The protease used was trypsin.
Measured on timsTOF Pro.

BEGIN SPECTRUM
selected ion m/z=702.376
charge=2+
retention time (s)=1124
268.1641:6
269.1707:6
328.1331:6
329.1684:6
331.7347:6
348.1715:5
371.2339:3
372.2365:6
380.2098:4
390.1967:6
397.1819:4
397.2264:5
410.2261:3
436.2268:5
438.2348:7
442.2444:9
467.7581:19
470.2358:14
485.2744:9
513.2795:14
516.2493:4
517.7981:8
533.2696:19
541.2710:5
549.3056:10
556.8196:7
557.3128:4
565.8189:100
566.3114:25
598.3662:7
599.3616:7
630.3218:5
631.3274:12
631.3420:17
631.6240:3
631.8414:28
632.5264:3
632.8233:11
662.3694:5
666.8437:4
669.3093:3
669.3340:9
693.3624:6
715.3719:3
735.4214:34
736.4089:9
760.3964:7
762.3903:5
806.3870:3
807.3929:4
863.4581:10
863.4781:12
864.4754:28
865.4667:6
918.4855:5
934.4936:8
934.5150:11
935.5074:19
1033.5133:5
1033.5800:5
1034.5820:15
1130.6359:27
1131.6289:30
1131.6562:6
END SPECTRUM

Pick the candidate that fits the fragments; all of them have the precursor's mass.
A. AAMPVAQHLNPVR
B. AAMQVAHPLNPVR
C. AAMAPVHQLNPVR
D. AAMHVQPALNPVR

Final answer: A, AAMPVAQHLNPVR.

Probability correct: 99%
Matched peaks: y_3 = 371.2339 | y_4 = 485.2744 | y_5 = 598.3662 | y_6 = 735.4214 | y_7 = 863.4781 | y_8 = 934.5150 | y_8++ = 467.7581 | y_9 = 1033.5800 | y_10 = 1130.6359 | y_10++ = 565.8189 | y_11++ = 631.3420 | y_12++ = 666.8437 | b_5 = 470.2358 | b_6 = 541.2710 | b_7 = 669.3340 | b_8 = 806.3870 | b_10 = 1033.5133 | y_10-NH3++ = 557.3128 | a_5 = 442.2444 | a_6 = 513.2795 | prec-H2O++ = 693.3624 | int(PVA) = 268.1641 | int(VAQH) = 436.2268